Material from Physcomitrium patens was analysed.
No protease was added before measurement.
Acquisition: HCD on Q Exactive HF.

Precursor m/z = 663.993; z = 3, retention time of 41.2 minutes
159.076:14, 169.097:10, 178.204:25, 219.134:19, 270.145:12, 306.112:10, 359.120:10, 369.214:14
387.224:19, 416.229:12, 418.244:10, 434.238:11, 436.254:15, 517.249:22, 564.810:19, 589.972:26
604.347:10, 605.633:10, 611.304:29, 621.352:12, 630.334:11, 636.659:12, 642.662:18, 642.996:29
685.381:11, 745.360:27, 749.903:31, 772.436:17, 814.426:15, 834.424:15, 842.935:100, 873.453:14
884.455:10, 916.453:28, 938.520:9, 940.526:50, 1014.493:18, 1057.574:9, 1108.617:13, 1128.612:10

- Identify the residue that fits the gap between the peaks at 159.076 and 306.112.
  Measured gap 147.036 versus residue mass 147.035: a match to methionine (M) with oxidation.

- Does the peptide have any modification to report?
  Yes. Modification list: oxidation on M3.

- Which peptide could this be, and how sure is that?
  SAM(ox)GEEQIAALKDIGGRNN
Probability correct: 99%

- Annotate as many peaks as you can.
  - 159.08: b2
- 306.11: b3
- 517.25: y5
- 564.81: y11 2+
- 611.30: y17 3+
- 621.35: y12 2+
- 630.33: y6
- 642.66: precursor-CH4SO 3+
- 643.00: precursor-CH4SO 3+ isotope
- 685.38: y13 2+
- 745.36: y7
- 749.90: y14 2+
- 814.43: y15 2+
- 834.42: y16-NH3 2+
- 842.94: y16 2+
- 873.45: y8
- 884.46: y17-CH4SO 2+
- 916.45: y17 2+
- 1057.57: y10
- 1128.61: y11